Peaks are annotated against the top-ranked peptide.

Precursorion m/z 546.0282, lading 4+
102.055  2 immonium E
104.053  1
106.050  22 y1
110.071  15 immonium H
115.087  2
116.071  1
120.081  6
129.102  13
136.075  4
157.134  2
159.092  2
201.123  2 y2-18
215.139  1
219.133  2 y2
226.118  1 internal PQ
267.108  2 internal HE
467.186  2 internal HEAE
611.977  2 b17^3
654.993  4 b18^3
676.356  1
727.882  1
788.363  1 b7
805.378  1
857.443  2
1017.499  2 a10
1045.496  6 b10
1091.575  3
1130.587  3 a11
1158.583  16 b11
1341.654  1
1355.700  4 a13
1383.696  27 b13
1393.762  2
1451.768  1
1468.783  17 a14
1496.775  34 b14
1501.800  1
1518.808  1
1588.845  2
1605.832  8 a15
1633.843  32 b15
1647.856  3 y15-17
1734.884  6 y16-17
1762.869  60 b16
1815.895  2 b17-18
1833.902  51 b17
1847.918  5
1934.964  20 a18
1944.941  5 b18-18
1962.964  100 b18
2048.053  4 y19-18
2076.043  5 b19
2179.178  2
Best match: DRSASRDSGLLPQIHEAEIS [99%]
Molecular formula: C90H149N29O34
Calculated mass: 2180.0822 Da
Precursor error: +0.7 ppm
Bonds covered: 10 of 19
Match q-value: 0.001
Residues whose order the peaks leave open: D1-D7, S8-L10, P12-Q13

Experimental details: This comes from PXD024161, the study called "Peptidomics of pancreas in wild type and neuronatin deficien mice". Organism of origin: Mus musculus. Sample conditions: material: pancreas; extract: peptides, guanidine HCl extraction and solid phase extraction, reduced and alkylated. The spectra come from peptides that were not subjected to protease digestion. Mass spectrometer used: Q Exactive.